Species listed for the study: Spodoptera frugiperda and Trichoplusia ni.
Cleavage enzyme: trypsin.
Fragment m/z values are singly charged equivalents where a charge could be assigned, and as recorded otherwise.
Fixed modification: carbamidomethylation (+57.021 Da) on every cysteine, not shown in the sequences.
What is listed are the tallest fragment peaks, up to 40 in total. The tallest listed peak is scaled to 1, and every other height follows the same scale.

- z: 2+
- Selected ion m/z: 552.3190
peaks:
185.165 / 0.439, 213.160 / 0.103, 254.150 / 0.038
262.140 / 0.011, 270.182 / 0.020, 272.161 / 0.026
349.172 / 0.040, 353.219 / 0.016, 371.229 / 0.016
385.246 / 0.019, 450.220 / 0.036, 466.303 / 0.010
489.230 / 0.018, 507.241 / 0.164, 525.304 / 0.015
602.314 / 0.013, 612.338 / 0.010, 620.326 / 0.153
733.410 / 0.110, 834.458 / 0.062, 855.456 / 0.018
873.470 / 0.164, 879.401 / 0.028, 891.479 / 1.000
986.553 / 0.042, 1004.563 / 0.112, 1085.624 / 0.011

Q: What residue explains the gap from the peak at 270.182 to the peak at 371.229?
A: gap=101.047; residue=threonine (T); residue mass=101.048

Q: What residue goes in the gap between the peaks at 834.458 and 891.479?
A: Gap of 57.021 observed, consistent with residue mass 57.021 for glycine (G).

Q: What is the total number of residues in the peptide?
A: 11 amino acid residues.

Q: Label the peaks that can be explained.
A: 262.140 -> y2+; 349.172 -> y3+; 450.220 -> y4+; 507.241 -> y5+; 620.326 -> y6+; 733.410 -> y7+; 834.458 -> y8+; 891.479 -> y9+; 1004.563 -> y10+; 213.160 -> b2+; 270.182 -> b3+; 371.229 -> b4+; 489.230 -> y5-H2O+; 602.314 -> y6-H2O+; 873.470 -> y9-H2O+; 986.553 -> y10-H2O+; 353.219 -> b4-H2O+; 466.303 -> b5-H2O+; 185.165 -> a2+; 254.150 -> IGT-H2O internal; 272.161 -> IGT internal; 385.246 -> IGTL internal

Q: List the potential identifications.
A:
* VIGTLLGTSDK (prob. 99%)

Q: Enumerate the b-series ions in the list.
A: b2, b3 and b4.

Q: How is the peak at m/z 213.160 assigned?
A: The peak at m/z 213.160 is the ion b2+, which here means the first 2 residues (VI), charge 1+.

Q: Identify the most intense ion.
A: Ion y9+ is the peak at m/z 891.479: the last 9 residues (GTLLGTSDK), charge 1+.

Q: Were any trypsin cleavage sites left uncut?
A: Zero.